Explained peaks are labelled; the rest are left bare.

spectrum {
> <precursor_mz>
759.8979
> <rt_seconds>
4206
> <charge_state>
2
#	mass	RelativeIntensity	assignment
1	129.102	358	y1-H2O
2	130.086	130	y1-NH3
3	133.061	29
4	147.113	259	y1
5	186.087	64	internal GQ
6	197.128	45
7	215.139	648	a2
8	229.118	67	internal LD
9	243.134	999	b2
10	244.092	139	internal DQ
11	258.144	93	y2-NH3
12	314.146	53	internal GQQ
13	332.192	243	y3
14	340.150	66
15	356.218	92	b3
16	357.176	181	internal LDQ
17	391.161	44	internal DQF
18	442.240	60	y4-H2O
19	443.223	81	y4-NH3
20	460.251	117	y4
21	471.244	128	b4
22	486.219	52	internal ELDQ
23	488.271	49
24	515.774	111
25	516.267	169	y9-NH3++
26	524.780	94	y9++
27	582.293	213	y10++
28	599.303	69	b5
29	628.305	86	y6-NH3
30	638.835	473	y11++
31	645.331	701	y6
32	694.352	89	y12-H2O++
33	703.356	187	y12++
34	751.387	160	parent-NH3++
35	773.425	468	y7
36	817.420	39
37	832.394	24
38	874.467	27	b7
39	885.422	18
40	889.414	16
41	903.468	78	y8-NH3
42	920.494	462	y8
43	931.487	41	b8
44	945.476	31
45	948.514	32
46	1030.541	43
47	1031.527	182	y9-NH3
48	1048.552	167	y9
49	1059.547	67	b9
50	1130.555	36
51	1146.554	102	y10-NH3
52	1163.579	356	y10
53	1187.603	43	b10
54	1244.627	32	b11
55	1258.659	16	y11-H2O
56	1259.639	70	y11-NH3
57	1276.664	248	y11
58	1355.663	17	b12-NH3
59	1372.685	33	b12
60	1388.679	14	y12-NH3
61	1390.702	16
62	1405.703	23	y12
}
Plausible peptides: {"LELDQFKGQQGQK": "almost certain, 99%"}
Modified residues: none
Elemental formula: C66H107N19O22
Cleavages seen: 12 of 12
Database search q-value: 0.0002
Taxon: Homo sapiens
Peptide ends: one end was not made by the enzyme
Stretches of unproven order: none

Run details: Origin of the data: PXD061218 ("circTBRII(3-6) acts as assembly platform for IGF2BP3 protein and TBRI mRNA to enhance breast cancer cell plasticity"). The sample comes from Homo sapiens. Sample details: strain: MDA-MB-231; material: cell lysate; extract: RNA pull-down with biotinylated antisense probe, on-bead tryptic digest. Proteins were digested with trypsin. The measurements used Orbitrap Exploris 480 as the mass spectrometer and HCD for fragmentation.